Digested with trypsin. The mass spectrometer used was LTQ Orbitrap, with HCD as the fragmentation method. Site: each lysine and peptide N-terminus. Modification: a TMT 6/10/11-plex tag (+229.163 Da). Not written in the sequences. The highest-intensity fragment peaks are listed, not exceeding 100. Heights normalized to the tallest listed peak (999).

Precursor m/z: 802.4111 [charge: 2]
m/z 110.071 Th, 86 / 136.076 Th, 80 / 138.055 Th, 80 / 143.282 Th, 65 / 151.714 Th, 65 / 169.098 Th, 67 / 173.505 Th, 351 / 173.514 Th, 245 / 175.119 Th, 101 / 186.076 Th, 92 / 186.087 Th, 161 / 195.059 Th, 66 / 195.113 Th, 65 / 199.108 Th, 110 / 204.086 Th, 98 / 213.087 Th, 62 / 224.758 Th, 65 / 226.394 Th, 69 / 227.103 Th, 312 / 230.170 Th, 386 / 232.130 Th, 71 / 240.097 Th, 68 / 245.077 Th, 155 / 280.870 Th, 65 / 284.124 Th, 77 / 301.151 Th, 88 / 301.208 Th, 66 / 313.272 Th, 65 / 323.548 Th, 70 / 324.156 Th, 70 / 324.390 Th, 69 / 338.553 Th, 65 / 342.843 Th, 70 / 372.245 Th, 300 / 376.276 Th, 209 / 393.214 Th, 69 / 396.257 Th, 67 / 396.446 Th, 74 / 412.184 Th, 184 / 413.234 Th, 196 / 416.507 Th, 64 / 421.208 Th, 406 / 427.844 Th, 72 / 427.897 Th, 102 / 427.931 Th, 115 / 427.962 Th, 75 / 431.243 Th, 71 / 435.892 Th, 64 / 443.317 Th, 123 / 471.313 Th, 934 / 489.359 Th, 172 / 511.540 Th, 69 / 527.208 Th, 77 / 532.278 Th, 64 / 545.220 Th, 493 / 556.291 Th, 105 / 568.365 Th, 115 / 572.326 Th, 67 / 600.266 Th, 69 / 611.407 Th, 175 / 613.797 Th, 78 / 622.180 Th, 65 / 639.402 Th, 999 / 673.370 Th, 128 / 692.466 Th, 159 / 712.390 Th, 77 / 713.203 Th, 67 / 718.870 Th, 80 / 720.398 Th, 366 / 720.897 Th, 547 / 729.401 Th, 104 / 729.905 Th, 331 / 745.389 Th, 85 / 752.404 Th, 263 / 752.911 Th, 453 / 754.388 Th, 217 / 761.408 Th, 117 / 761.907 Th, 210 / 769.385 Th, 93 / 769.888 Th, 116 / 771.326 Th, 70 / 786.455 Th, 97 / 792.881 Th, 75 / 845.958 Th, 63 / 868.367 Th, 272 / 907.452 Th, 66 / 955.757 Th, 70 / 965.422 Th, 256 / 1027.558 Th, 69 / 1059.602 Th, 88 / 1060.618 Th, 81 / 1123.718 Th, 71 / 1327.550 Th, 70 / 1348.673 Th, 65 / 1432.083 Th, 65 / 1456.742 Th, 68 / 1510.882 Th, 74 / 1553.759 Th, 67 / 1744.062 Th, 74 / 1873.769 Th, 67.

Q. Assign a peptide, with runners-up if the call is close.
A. AAVPAPPPEPEGQD 0.99

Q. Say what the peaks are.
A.
  230.170 tag ion
  245.077 y2-NH3
  284.124 int(PEG)
  301.208 b1
  324.156 int(PPE)
  372.245 b2
  412.184 int(PEGQ)
  421.208 int(PPPE)
  443.317 a3
  471.313 b3
  527.208 y5-H2O
  545.220 y5
  568.365 b4
  611.407 a5
  639.402 b5
  868.367 y8
  965.422 y9
  1059.602 b9